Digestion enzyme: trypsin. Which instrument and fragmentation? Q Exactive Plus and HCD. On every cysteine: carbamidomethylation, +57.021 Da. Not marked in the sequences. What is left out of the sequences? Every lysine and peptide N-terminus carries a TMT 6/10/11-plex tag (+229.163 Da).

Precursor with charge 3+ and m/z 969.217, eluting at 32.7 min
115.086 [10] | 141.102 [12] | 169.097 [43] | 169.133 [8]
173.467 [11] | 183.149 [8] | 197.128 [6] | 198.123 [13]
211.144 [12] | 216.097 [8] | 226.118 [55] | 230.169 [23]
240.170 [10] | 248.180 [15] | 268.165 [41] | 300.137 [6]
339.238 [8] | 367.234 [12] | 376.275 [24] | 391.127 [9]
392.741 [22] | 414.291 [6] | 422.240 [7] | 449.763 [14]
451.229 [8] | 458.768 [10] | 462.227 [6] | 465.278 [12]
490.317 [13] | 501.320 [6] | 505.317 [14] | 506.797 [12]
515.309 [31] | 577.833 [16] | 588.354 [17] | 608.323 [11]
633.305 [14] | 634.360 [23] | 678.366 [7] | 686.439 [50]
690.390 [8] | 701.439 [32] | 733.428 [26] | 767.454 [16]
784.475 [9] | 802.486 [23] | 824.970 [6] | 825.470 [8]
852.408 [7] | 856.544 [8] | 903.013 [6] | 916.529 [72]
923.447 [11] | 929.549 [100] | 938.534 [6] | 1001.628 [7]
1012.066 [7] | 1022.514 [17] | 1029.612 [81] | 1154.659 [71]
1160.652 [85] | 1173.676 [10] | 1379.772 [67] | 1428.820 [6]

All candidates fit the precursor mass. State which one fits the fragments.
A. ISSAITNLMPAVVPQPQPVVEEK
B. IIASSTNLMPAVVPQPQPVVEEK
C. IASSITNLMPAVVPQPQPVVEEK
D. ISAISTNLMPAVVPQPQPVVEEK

C. Matching b and y ions: 17 for A, 16 for B, 19 for C and 17 for D.

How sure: 0.99
Marked peaks: y(1) at 376.275 | y(2) at 505.317 | y(3) at 634.360 | y(4) at 733.428 | y(6) at 929.549 | y(6) 2+ at 465.278 | y(8) at 1154.659 | y(8) 2+ at 577.833 | y(10) at 1379.772 | y(10) 2+ at 690.390 | y(13) 2+ at 824.970 | b(2) at 414.291 | b(3) at 501.320 | b(4) at 588.354 | b(5) at 701.439 | b(6) at 802.486 | b(7) at 916.529 | b(8) at 1029.612 | b(9) at 1160.652 | b(6)-H2O at 784.475 | int. PA-CO at 141.102 | int. PA at 169.097 | int. VP-CO at 169.133 | int. VP at 197.128 | int. PQ-CO at 198.123 | int. TN at 216.097 | int. PQ at 226.118 | int. PAV at 268.165 | int. MPA at 300.137 | int. PAVV at 367.234 | int. VPQP at 422.240 | int. PQPQ at 451.229 | tag ion at 230.169 | y(13) 2+ iso1 at 825.470